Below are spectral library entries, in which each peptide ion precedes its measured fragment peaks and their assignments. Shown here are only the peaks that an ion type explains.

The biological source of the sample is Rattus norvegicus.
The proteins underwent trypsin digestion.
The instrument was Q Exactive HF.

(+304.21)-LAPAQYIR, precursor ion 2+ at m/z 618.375
[
136.076 (118) "immonium Y"
158.092 (32) "y1-NH3"
175.119 (226) "y1"
305.215 (59) "tag ion"
390.304 (40) "a1"
418.299 (111) "b1"
489.336 (192) "b2"
657.426 (77) "b4"
730.389 (68) "y6-NH3"
747.416 (151) "y6"
785.484 (140) "b5"
801.426 (38) "y7-NH3"
818.452 (149) "y7"
948.548 (66) "b6"
1235.744 (999) "precursor"
]
Match probability: 99%

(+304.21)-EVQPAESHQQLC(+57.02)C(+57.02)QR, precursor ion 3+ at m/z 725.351
[
110.071 (472) "immonium H"
175.119 (121) "y1"
225.098 (81) "internal SH"
298.140 (118) "internal PAE"
434.257 (279) "b1"
463.208 (79) "y3"
533.326 (345) "b2"
623.239 (261) "y4"
633.390 (76) "a3"
661.384 (999) "b3"
736.323 (331) "y5"
829.473 (127) "b5"
847.355 (95) "y6-NH3"
864.381 (644) "y6"
958.516 (242) "b6"
975.413 (168) "y7-NH3"
1027.538 (134) "b7-H2O"
1045.549 (266) "b7"
1129.499 (503) "y8"
1154.612 (102) "a8"
1182.611 (112) "b8"
1216.531 (426) "y9"
1310.666 (208) "b9"
1345.575 (260) "y10"
1416.612 (95) "y11"
1438.725 (158) "b10"
1496.641 (176) "y12-NH3"
1513.664 (855) "y12"
1624.696 (141) "y13-NH3"
]
Match probability: 99%

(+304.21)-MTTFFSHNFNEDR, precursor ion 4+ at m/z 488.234
[
110.071 (976) "immonium H"
120.081 (964) "immonium F"
175.119 (381) "y1"
225.098 (135) "internal SH"
252.109 (72) "internal HN"
290.146 (200) "y2"
305.215 (92) "tag ion"
533.232 (199) "y4"
680.301 (444) "y5"
777.316 (214) "y6-NH3"
794.343 (999) "y6"
914.376 (124) "y7-NH3"
931.402 (532) "y7"
1018.434 (515) "y8"
1165.503 (231) "y9"
1312.571 (118) "y10"
]
Match probability: 99%

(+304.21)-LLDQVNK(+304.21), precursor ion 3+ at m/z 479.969
[
229.118 (86) "internal LD"
244.093 (79) "internal DQ"
305.215 (270) "tag ion"
390.304 (131) "a1"
418.299 (846) "b1"
451.320 (370) "y1"
503.388 (36) "a2"
531.383 (594) "b2"
548.336 (153) "y2-NH3"
565.363 (880) "y2"
646.409 (999) "b3"
746.474 (158) "a4"
756.457 (31) "b4-H2O"
757.441 (23) "b4-NH3"
774.468 (704) "b4"
]
Match probability: 99%